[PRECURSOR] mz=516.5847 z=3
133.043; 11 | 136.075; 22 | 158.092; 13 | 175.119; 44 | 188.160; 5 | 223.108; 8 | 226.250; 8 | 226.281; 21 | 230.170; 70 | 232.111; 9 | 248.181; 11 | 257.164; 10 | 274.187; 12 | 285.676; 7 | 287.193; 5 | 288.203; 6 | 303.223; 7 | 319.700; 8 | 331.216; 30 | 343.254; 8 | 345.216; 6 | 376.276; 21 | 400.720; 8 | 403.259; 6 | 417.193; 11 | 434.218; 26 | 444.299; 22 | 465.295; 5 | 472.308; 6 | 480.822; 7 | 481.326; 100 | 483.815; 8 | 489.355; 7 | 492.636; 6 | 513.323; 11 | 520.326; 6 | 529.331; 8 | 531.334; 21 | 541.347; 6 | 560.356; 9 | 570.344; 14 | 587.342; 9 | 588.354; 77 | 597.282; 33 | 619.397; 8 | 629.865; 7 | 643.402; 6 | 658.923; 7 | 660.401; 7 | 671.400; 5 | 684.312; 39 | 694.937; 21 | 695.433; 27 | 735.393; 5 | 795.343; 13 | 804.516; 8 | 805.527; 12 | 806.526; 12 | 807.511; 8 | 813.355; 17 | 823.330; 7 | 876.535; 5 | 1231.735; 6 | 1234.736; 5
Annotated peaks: 175.119 y1 +R; 274.187 y2 +V; 434.218 y3 +C(cam); 597.282 y4 +Y; 684.312 y5 +S; 813.355 y6 +E; 331.216 b1 +(tmt)-T; 444.299 b2 +L; 531.334 b3 +S; 588.354 b4 +G; 735.393 b5 +M(ox); 158.092 y1-NH3; 257.164 y2-NH3; 417.193 y3-NH3; 795.343 y6-H2O; 513.323 b3-H2O; 570.344 b4-H2O; 303.223 a1; 560.356 a4; 133.043 C(cam) immonium; 136.075 Y immonium; 230.170 intact tag
Peptide call: (tmt)-TLSGM(ox)ESYC(cam)VR
Confidence: 99%
Mods: a TMT 6/10/11-plex tag on the N-terminus, oxidation on M5 and carbamidomethylation on C9
Share of listed intensity explained: 53%
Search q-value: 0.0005
Protein match: T-complex protein 1 subunit delta (CCT4, P50991)
Residues: 442-452

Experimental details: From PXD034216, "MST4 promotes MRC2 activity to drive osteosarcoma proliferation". Source species: Homo sapiens. Experimental condition: strain: SaOS-2; material: osteosarcoma cells; tmt mix: MST4 overexpression and empty vector control, three replicates each. Digestion: trypsin. Spectra from Orbitrap Fusion, fragmentation method HCD.